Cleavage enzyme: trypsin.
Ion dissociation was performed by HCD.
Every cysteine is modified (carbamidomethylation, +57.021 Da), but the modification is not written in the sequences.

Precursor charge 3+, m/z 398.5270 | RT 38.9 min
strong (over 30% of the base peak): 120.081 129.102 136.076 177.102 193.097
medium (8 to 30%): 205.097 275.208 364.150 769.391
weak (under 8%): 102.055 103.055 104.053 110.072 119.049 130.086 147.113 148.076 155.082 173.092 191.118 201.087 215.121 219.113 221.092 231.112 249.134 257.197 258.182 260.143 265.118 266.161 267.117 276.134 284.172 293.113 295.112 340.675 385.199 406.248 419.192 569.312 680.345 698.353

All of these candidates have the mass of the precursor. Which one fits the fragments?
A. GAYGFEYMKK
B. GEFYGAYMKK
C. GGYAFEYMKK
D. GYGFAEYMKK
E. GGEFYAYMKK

D, namely GYGFAEYMKK. A count of matched b and y ions gives 5 for A, 4 for B, 5 for C, 8 for D and 4 for E.

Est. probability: 99%
Peak identities: y1+ (147.11); y2+ (275.21); y3+ (406.25); y4+ (569.31); y5+ (698.35); y6+ (769.39); y6++ (385.20); b2+ (221.09); y1-H2O+ (129.10); y1-NH3+ (130.09); y2-H2O+ (257.20); y2-NH3+ (258.18); y5-H2O+ (680.35); y5-H2O++ (340.68); a2+ (193.10); int AE-CO (173.09); int GF-CO (177.10); int FA-CO (191.12); int AE (201.09); int GF (205.10); int FA (219.11); int MK (260.14); int EY-CO (265.12); int YM-CO (267.12); int GFA (276.13); int EY (293.11); int YM (295.11); int AEY (364.15); Imm-E (102.06); Imm-M (104.05); Imm-F (120.08); Imm-Y (136.08)